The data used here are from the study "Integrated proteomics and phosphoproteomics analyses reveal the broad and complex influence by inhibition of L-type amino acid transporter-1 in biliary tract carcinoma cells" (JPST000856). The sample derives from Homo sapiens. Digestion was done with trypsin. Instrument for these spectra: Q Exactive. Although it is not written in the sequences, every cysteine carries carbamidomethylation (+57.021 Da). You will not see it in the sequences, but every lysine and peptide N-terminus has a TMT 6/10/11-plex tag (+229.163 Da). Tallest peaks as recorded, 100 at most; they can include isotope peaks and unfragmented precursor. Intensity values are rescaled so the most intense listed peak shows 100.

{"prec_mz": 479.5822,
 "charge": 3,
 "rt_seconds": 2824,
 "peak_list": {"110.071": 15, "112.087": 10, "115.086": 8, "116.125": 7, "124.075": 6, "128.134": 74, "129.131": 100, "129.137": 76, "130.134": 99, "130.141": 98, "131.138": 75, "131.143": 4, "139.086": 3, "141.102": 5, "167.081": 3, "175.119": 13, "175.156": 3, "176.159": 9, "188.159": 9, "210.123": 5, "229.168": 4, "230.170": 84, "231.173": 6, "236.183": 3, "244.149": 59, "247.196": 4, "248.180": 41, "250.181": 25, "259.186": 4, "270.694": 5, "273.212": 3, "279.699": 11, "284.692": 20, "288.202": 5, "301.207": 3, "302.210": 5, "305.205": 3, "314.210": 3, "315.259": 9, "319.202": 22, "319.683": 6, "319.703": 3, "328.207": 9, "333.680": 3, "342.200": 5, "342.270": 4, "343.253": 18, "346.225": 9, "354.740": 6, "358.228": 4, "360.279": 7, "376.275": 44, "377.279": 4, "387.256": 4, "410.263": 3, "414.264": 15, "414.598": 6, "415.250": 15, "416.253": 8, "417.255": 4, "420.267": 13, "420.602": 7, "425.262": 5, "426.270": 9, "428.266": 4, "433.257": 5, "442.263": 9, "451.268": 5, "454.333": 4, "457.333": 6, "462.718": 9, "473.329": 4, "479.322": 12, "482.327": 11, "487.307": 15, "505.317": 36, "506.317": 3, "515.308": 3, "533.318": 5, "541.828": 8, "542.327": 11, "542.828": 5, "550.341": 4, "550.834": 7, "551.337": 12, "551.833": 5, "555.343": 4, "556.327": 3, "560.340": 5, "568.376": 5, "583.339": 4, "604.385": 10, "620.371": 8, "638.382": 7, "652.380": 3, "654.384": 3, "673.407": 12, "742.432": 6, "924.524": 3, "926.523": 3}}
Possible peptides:
- IRS(ph)S(ph)VEK [0.99]
Matched intensity: 59%
Cleavages seen: 6 of 6
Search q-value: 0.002
Protein: Peptidyl-prolyl cis-trans isomerase G (PPIG, Q13427)
Residues: 714-720
Organism: Homo sapiens
Neutral mass: 1435.725 Da
Order taken from the database: none
Assigned peaks:
129.13  tag reporter
130.13  tag reporter
130.14  tag reporter
230.17  whole tag
129.14  tag reporter
131.14  tag reporter
128.13  tag reporter
376.28  y1
505.32  y2
250.18  b2²⁺
284.69  b3-H3PO4²⁺
343.25  b1
487.31  y2-H2O
673.41  y4-H3PO4
482.33  b2-NH3
604.39  y3
112.09  immonium R-NH3
315.26  a1
231.17  whole tag+i
568.38  b3-H3PO4
377.28  y1+i
131.14  tag reporter
506.32  y2+i
333.68  b3²⁺